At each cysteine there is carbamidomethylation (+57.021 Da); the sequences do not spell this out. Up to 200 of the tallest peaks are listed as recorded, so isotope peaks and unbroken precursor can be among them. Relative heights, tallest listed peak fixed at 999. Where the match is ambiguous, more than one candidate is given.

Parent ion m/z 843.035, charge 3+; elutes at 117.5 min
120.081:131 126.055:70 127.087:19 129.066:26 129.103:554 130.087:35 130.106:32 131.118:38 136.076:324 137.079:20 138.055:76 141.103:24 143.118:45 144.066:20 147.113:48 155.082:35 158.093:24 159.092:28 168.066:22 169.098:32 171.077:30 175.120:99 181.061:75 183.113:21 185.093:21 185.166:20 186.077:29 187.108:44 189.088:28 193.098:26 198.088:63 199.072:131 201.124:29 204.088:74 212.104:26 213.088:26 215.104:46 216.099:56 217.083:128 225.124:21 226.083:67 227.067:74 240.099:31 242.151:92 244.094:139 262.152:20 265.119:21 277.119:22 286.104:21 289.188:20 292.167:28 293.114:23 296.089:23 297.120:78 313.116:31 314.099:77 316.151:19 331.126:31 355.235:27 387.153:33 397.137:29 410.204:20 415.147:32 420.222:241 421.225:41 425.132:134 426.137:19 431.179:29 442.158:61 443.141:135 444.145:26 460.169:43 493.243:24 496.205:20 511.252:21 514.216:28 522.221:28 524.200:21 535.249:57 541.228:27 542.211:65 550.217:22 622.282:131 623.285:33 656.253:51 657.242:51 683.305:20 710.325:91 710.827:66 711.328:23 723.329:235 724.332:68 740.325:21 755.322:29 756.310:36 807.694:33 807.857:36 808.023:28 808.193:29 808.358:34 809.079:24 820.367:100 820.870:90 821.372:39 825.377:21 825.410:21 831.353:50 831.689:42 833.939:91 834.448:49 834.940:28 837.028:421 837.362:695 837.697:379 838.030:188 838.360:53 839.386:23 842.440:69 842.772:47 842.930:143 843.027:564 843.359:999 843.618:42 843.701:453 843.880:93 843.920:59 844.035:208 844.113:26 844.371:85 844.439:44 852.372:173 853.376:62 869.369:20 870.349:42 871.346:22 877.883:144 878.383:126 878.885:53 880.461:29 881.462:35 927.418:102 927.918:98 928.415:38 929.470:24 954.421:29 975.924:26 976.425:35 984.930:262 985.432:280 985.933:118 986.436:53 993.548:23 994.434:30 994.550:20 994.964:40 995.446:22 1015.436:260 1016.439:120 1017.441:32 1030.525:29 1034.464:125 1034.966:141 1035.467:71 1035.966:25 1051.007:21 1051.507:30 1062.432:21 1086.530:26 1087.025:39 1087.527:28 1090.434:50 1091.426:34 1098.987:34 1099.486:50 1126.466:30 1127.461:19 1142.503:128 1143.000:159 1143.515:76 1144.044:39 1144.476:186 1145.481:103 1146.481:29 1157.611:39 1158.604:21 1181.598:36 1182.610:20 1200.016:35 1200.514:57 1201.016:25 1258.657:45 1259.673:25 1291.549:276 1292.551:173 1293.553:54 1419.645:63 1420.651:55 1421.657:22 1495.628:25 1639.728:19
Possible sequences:
* QDSEVDVDGYKFEYETSDGTSR, firm, 99%
Modifications: none
Calculated mass: 2526.0670 Da
Share of listed intensity explained: 73%
Bonds covered: 19 of 21
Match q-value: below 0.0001
Source protein: Putative cuticle protein (BmorCPR24, C0H6L5)
Measured neutral mass: 2526.083 Da
Annotated peaks: 843.359 [parent^3 M+1], 837.362 [parent-H2O^3 M+1], 843.027 [parent^3], 843.701 [parent^3 M+2], 837.028 [parent-H2O^3], 837.697 [parent-H2O^3 M+2], 136.076 [immonium Y], 985.432 [y17^2 M+1], 1291.549 [y11], 984.930 [y17^2], 1015.436 [y9], 420.222 [y4], 723.329 [y7], 844.035 [parent^3 M+3], 838.030 [parent-H2O^3 M+3], 1144.476 [y10], 852.372 [y8], 1292.551 [y11 M+1], 1143.000 [y20^2 M+1], 877.883 [y15^2], 1034.966 [y18^2 M+1], 244.094 [b2], 443.141 [b4-NH3], 622.282 [y6], 199.072 [internal SE-H2O], 120.081 [immonium F], 217.083 [internal SE], 1142.503 [y20^2], 878.383 [y15^2 M+1], 1034.464 [y18^2], 1016.439 [y9 M+1], 985.933 [y17^2 M+2], 1145.481 [y10 M+1], 927.418 [y16^2], 820.367 [y14^2], 175.120 [y1], 927.918 [y16^2 M+1], 710.325 [y12^2], 820.870 [y14^2 M+1], 314.099 [b3-NH3], 227.067 [b2-NH3], 1035.467 [y18^2 M+2], 724.332 [y7 M+1], 226.083 [b2-H2O], 710.827 [y12^2 M+1], 542.211 [b5-NH3], 1419.645 [y12], 853.376 [y8 M+1], 442.158 [b4-H2O], 535.249 [y5], 1200.514 [y21^2 M+1], 216.099 [a2], 1420.651 [y12 M+1], 1293.553 [y11 M+2], 986.436 [y17^2 M+3], 878.885 [y15^2 M+2], 657.242 [b6-NH3], 656.253 [b6-H2O], 1090.434 [b10-H2O], 1099.486 [y19^2 M+1], 215.104 [internal VD], 187.108 [internal VD-CO], 460.169 [b4], 870.349 [b8-H2O], 421.225 [y4 M+1], 821.372 [y14^2 M+2], 928.415 [y16^2 M+2], 756.310 [b7-NH3], 976.425 [y17-NH3^2], 1200.016 [y21^2], 1098.987 [y19^2], 623.285 [y6 M+1], 387.153 [internal DVDG], 1017.441 [y9 M+2], 331.126 [b3], 313.116 [b3-H2O], 1126.466 [y10-H2O], 171.077 [internal TS-H2O], 431.179 [internal DSEV], 1146.481 [y10 M+2], 755.322 [b7-H2O], 189.088 [internal TS], 292.167 [internal YK], 541.228 [b5-H2O], 444.145 [b4-NH3 M+1], 975.924 [y17-H2O^2], 1201.016 [y21^2 M+2], 1495.628 [b13-NH3], 1035.966 [y18^2 M+3], 158.093 [y1-NH3], 293.114 [internal EY], 711.328 [y12^2 M+2], 871.346 [b8-H2O M+1], 277.119 [internal FE], 1421.657 [y12 M+2], 265.119 [internal EY-CO], 137.079 [immonium Y M+1], 683.305 [b12-H2O^2], 869.369 [y15-NH3^2], 262.152 [y2], 1639.728 [y14], 1127.461 [y10-H2O M+1], 316.151 [internal SEV]

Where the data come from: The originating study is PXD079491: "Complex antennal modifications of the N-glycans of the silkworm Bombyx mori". Organism: Bombyx mori. Experimental condition: extract: HILIC glycopeptide enrichment, trypsin in-solution digest. Cleavage enzyme: trypsin. Fragmentation by HCD; spectra measured on Q Exactive HF.